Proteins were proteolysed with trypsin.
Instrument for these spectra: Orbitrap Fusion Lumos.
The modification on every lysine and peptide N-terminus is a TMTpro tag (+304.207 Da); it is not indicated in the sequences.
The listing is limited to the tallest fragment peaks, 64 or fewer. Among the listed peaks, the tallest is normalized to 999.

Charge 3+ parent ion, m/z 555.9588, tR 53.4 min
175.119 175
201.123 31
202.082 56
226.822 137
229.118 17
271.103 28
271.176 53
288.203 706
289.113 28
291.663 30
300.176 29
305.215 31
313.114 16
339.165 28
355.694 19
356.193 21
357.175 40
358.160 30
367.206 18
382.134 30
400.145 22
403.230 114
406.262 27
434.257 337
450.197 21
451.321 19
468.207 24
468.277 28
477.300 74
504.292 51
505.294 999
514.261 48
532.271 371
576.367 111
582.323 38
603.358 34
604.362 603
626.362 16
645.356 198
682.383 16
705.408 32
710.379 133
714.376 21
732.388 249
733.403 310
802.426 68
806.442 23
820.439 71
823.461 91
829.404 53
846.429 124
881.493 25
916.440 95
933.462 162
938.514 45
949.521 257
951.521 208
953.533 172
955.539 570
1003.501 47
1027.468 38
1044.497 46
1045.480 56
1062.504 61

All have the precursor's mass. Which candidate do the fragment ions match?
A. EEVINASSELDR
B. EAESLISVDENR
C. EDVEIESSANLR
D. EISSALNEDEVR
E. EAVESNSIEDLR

EAVESNSIEDLR (E).

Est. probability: 99%
Peak annotations: 505.29 [b2]; 288.20 [y2]; 604.36 [b3]; 532.27 [y4]; 434.26 [b1]; 733.40 [b4]; 732.39 [y6]; 645.36 [y5]; 175.12 [y1]; 933.46 [y8]; 846.43 [y7]; 403.23 [y3]; 576.37 [a3]; 916.44 [y8-NH3]; 477.30 [a2]; 820.44 [b5]; 802.43 [b5-H2O]; 1062.50 [y9]; 1045.48 [y9-NH3]; 202.08 [internal SN]; 829.40 [y7-NH3]; 271.18 [y2-NH3]; 514.26 [y4-H2O]; 1003.50 [b7-H2O]; 1044.50 [y9-H2O]; 705.41 [a4]; 201.12 [internal SI]; 305.22 [tag ion]; 358.16 [internal IED]; 271.10 [internal SNS-H2O]; 289.11 [internal SNS]; 406.26 [a1]; 714.38 [y6-H2O]; 229.12 [internal VE]